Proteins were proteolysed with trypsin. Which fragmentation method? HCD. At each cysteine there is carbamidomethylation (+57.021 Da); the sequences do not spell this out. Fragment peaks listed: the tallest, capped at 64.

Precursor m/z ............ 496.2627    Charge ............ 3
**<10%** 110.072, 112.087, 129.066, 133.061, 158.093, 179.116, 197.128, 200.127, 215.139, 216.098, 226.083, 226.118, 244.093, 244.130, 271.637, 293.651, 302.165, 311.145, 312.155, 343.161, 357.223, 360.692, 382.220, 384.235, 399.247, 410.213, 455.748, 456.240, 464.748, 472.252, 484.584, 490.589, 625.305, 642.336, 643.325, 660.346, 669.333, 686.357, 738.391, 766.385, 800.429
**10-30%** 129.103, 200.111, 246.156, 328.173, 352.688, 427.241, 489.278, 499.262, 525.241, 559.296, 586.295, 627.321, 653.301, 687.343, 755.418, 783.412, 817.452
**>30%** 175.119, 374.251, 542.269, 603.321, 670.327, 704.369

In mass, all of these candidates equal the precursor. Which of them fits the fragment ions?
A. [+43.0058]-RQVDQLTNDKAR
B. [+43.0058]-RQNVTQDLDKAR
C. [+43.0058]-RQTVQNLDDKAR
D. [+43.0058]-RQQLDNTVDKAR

Answer: A
Match counts for b and y ions: 16 for A, 7 for B, 6 for C and 7 for D.

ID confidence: 0.99
Peak labels: 175.119 is y1+, 246.156 is y2+, 374.251 is y3+, 489.278 is y4+, 603.321 is y5+, 302.165 is y5++, 704.369 is y6+, 352.688 is y6++, 817.452 is y7+, 200.111 is b1+, 328.173 is b2+, 427.241 is b3+, 542.269 is b4+, 271.637 is b4++, 670.327 is b5+, 783.412 is b6+, 158.093 is y1-NH3+, 357.223 is y3-NH3+, 179.116 is y3-NH3++, 472.252 is y4-NH3+, 586.295 is y5-NH3+, 293.651 is y5-NH3++, 686.357 is y6-H2O+, 687.343 is y6-NH3+, 800.429 is y7-NH3+, 464.748 is y8-NH3++, 311.145 is b2-NH3+, 410.213 is b3-NH3+, 525.241 is b4-NH3+, 653.301 is b5-NH3+, 766.385 is b6-NH3+, 399.247 is a3+, 642.336 is a5+, 755.418 is a6+, 490.589 is p-NH3+++, 197.128 is int LT-H2O, 215.139 is int LT, 216.098 is int TN, 244.093 is int DQ, 244.130 is int DK, 343.161 is int QVD, 112.087 is imm(R-NH3)